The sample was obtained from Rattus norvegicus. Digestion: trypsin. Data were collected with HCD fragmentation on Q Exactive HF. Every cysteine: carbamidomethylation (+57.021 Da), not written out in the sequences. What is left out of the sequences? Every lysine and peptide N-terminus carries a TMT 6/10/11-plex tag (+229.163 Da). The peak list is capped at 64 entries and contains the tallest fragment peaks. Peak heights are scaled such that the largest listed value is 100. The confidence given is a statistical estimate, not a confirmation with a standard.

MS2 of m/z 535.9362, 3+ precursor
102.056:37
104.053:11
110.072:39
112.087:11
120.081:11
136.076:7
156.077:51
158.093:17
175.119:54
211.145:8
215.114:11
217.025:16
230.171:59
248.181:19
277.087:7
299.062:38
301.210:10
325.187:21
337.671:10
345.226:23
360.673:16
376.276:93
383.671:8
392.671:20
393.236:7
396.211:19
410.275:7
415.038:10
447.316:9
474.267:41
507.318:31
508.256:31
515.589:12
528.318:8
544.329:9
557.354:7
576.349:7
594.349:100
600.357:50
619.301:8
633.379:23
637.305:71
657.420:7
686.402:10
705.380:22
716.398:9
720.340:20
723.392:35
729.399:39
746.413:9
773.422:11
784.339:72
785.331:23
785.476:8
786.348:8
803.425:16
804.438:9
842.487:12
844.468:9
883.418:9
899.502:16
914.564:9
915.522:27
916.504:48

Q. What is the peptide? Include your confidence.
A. YDEM(+15.99)VESMK
Assignment confidence: 99%
Runners-up: none found

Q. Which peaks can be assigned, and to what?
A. E immonium = 102.056 | M immonium = 104.053 | Y immonium = 136.076 | cleaved tag = 230.171 | y1 = 376.276 | b1 = 393.236 | y2 = 507.318 | b2 = 508.256 | y3 = 594.349 | b3-H2O = 619.301 | b3 = 637.305 | y4-H2O = 705.380 | b4-CH4SO = 720.340 | y4 = 723.392 | b4 = 784.339 | b5 = 883.418

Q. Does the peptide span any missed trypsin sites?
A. No site was missed.

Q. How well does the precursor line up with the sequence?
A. Taking 535.9350 as the calculated m/z, the error equals +2.2 ppm.

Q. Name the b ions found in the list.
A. b1, b2, b3, b4 and b5.

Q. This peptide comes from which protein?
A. 14-3-3 protein epsilon (Ywhae, P62260), residues 20 to 28.